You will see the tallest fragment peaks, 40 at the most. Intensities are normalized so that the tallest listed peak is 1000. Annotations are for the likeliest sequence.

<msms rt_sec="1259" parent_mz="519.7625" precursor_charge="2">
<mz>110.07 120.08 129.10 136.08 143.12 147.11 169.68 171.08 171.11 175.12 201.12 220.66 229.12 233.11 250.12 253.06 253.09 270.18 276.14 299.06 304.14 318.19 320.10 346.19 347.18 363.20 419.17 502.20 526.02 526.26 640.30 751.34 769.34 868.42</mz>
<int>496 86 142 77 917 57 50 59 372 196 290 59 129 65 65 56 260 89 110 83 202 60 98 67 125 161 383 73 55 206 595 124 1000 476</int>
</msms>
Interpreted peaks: y1+ = 175.12, y3+ = 363.20, y4+ = 526.26, y5+ = 640.30, y6+ = 769.34, y7+ = 868.42, b2+ = 171.11, b3+ = 270.18, y6-H2O+ = 751.34, a2+ = 143.12, internal VE-CO = 201.12, internal VE = 229.12, imm Y = 136.08
Possible sequences:
#1 GLVENYSTR, 0.99
PTMs: none
Error: -3.6 ppm
Matched intensity: 64%
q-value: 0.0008
Precursor neutral mass: 1037.510 Da
Stretches of unproven order: G1-L2, S7-T8

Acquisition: Sample details: organism: Plasmodium falciparum. The protease used was trypsin. Fragmentation: HCD.